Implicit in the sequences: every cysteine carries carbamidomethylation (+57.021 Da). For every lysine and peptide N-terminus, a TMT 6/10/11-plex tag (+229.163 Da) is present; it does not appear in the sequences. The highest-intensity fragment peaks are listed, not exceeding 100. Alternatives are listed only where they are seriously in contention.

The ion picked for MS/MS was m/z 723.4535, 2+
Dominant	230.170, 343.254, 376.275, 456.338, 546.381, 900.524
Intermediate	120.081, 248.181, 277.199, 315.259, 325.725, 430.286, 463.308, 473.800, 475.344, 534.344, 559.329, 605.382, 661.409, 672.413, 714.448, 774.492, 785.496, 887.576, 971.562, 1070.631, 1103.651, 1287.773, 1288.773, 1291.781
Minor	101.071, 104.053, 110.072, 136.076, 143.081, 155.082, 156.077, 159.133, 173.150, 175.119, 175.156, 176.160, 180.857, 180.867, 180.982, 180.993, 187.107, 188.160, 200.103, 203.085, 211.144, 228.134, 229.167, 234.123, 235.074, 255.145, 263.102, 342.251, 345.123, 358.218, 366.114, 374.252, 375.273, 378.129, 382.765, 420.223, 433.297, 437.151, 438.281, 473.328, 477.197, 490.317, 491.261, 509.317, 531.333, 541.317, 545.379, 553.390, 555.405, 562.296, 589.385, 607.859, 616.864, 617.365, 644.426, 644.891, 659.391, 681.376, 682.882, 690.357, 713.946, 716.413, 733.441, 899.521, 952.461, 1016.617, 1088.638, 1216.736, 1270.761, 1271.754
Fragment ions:
* 376.275 = y1 +K
* 475.344 = y2 +V
* 546.381 = y3 +A
* 661.409 = y4 +D
* 774.492 = y5 +L
* 887.576 = y6 +I
* 1016.617 = y7 +E
* 1103.651 = y8 +S
* 343.254 = b1 +L
* 430.286 = b2 +S
* 559.329 = b3 +E
* 672.413 = b4 +I
* 785.496 = b5 +L
* 900.524 = b6 +D
* 971.562 = b7 +A
* 1070.631 = b8 +V
* 541.317 = b3-18
* 315.259 = a1
* 531.333 = a3
* 714.448 = precursor-18(2+)
* 230.170 = cleaved tag
Candidates, best first:
#1 LSEILDAVK 99%
PTMs: only the fixed ones
Chemical formula: C60[13C]8H118N12[15N]2O19
Cleavages seen: 8 of 8
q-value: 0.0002
Protein: Response regulator (DQK91_17815, A0A6P1ZD90)
Organism: Oceanidesulfovibrio marinus
Order taken from the database: none

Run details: The sample derives from Oceanidesulfovibrio marinus. Sample conditions: run type: fraction series; strain: CS1; material: cells. The digesting enzyme was trypsin. Acquisition: HCD on Q Exactive Plus.